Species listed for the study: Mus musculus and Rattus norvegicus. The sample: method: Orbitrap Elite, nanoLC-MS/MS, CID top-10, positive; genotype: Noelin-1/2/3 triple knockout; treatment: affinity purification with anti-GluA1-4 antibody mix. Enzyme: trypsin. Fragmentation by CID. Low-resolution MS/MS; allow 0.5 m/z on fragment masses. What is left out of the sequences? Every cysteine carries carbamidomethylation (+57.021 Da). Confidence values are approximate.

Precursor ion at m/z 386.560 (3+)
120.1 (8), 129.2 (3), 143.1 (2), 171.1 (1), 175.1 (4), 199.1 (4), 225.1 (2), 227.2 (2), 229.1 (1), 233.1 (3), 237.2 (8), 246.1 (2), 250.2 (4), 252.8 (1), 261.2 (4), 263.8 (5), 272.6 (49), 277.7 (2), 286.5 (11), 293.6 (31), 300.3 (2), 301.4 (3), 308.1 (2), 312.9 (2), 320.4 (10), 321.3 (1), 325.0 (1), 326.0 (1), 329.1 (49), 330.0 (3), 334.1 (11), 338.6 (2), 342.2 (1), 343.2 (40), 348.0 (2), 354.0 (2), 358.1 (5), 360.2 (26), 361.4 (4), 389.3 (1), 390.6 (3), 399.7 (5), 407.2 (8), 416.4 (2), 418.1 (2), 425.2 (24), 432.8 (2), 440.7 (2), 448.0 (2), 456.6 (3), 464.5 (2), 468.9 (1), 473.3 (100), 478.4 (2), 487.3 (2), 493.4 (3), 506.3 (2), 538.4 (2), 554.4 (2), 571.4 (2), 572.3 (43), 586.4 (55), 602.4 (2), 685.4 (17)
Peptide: SHSIFLINVK (prob. 90%); else KGTEGVLGLQR (prob. 5%)
Another sequence also explains some of the peaks.
Chemical formula: C54H88N14O14; Share of listed intensity explained: 65%
What each peak is (best match):
120.1 immonium F
129.2 y1-H2O+
237.2 y4++
246.1 y2+
286.5 b5++
293.6 y5++
334.1 b6-H2O++
343.2 b6++
360.2 y3+
399.7 b7++
407.2 b4-H2O+
425.2 b4+
473.3 y4+
572.3 b5+
586.4 y5+
685.4 b6+